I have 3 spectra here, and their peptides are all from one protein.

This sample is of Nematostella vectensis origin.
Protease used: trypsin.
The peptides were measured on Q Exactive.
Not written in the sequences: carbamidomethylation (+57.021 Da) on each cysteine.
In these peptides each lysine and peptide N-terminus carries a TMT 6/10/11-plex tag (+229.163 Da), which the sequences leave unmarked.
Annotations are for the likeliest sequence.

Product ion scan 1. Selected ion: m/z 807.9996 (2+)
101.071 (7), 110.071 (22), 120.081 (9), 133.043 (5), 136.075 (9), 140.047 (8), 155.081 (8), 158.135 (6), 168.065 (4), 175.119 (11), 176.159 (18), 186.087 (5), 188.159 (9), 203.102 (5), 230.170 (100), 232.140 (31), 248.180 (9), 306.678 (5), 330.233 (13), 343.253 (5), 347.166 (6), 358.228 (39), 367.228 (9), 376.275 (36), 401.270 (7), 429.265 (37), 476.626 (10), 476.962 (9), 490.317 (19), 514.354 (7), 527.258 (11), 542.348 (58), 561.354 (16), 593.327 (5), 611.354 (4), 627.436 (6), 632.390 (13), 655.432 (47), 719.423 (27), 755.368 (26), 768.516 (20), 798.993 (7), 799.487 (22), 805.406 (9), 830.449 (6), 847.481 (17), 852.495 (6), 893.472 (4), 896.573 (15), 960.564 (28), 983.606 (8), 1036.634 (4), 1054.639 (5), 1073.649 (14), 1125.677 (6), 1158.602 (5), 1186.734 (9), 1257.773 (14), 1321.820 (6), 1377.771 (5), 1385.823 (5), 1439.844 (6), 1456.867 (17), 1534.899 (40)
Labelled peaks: tag ion = 230.170; b3 = 542.348; b4 = 655.432; b1 = 358.228; b2 = 429.265; y1 = 376.275; y7 = 960.564; y5 = 719.423; p-17^2 = 799.487; b5 = 768.516; y2 = 490.317; y6 = 847.481; y3 = 561.354; b6 = 896.573; y8 = 1073.649; y10 = 1257.773; a1 = 330.233; y4 = 632.390; y9 = 1186.734; b7 = 983.606; a3 = 514.354; a2 = 401.270; p-18^2 = 798.993; imm Q = 101.071; b9 = 1125.677; y6-17 = 830.449; a4 = 627.436; int. AN = 186.087; b8 = 1054.639; b8-18 = 1036.634
Best candidate: QALILQSAANK
Conf.: secure

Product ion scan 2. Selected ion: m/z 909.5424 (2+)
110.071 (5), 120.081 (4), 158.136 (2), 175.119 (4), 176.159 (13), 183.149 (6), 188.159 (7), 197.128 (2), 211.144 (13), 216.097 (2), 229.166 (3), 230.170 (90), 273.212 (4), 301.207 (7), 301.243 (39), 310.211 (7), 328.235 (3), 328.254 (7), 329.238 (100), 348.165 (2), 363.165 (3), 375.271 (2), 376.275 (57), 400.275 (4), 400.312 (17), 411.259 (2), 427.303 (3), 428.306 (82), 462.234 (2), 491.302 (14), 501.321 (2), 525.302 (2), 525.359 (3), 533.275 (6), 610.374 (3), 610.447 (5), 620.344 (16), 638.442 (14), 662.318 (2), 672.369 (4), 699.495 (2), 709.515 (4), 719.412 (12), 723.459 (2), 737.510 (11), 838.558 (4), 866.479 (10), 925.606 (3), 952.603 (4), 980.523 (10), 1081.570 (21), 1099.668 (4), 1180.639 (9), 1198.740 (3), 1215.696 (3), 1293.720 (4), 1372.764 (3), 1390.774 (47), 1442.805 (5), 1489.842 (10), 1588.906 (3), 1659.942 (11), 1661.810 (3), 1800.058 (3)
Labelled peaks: b1 = 329.238; tag ion = 230.170; b2 = 428.306; y1 = 376.275; y10 = 1390.774; a1 = 301.243; y7 = 1081.570; a2 = 400.312; y3 = 620.344; y2 = 491.302; b4 = 638.442; int. PL = 211.144; y4 = 719.412; b5 = 737.510; y5 = 866.479; y6 = 980.523; y11 = 1489.842; y8 = 1180.639; int. VPL = 310.211; int. PL-28 = 183.149; b11 = 1442.805; a4 = 610.447; imm F = 120.081; b8 = 1099.668; int. PLVTNF = 672.369; a5 = 709.515; b6 = 838.558; b7 = 952.603; y9 = 1293.720; y10-18 = 1372.764; int. TNF = 363.165; b3 = 525.359; b9 = 1198.740; int. PLVT = 411.259; int. TN = 216.097; int. VP = 197.128; int. VTNF = 462.234; int. PLVTN = 525.302
Best candidate: VVPLVTNFVEDK
Conf.: secure

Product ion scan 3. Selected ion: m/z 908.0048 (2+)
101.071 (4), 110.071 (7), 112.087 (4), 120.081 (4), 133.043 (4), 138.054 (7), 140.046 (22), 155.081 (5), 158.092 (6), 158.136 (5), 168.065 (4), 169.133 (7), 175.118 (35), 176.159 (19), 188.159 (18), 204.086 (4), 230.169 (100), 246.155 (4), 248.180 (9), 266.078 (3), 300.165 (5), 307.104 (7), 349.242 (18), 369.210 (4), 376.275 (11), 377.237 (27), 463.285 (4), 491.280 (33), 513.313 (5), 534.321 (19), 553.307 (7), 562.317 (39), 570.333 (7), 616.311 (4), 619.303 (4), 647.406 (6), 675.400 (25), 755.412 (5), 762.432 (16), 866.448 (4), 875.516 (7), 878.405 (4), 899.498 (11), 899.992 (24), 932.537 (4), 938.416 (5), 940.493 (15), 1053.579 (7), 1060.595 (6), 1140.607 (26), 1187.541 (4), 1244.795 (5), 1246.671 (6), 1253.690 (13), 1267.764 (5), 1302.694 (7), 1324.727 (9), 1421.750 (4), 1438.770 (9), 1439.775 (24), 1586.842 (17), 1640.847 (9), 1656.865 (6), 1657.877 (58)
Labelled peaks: tag ion = 230.169; b3 = 562.317; y1 = 175.118; b2 = 491.280; b1 = 377.237; y12 = 1140.607; b4 = 675.400; p-17^2 isotope = 899.992; a3 = 534.321; a1 = 349.242; b5 = 762.432; y10 = 940.493; y13 = 1253.690; p-17^2 = 899.498; y15 = 1438.770; y14 = 1324.727; y6-17 = 553.307; b6 = 875.516; y6 = 570.333; y11 = 1053.579; b11 = 1302.694; b8 = 1060.595; y1-17 = 158.092; a4 = 647.406; int. GP = 155.081; y3-17 = 300.165; y8 = 755.412; y5 = 513.313; b7 = 932.537; a2 = 463.285; y2 = 246.155; imm F = 120.081; imm R-17 = 112.087; y9-17 = 866.448; y15-17 = 1421.750; imm Q = 101.071
Best candidate: FNAISLGQGQGPVAAR
Conf.: secure

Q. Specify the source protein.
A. Dynein heavy chain 7, axonemal (NEMVEDRAFT_v1g235331, A7SE81).